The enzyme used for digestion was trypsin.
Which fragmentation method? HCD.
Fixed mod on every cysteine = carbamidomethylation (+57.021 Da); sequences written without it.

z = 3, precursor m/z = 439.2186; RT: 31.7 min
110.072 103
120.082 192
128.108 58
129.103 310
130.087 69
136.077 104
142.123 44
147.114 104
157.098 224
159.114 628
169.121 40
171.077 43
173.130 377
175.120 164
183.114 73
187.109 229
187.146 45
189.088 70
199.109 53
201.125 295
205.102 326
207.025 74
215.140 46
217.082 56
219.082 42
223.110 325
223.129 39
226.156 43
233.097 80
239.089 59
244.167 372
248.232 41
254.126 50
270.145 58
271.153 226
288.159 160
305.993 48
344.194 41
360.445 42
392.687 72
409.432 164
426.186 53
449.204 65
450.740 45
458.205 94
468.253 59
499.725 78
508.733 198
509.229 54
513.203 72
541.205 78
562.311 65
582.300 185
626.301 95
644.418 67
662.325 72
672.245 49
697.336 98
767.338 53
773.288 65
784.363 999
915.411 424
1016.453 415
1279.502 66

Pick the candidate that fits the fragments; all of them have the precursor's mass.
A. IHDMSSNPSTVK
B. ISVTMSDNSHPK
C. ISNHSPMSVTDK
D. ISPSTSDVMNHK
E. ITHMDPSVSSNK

B, which is ISVTMSDNSHPK. Matched ions (b and y): 1 for A, 12 for B, 3 for C, 2 for D and 2 for E.

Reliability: 0.99
Assigned peaks: 784.363 [y7], 159.114 [internal SV-CO], 915.411 [y8], 1016.453 [y9], 173.130 [a2], 244.167 [y2], 205.102 [internal TM-CO], 129.103 [y1-H2O], 201.125 [b2], 187.109 [internal SV], 508.733 [y9²⁺], 582.300 [y5], 288.159 [internal SVT], 147.114 [y1], 110.072 [H immonium], 697.336 [y6], 458.205 [y8²⁺], 233.097 [internal TM], 499.725 [y9-H2O²⁺], 183.114 [b2-H2O], 392.687 [y7²⁺], 130.087 [y1-NH3], 449.204 [y8-H2O²⁺], 468.253 [y4], 270.145 [internal SVT-H2O], 767.338 [y7-NH3], 226.156 [y2-H2O], 219.082 [internal MS]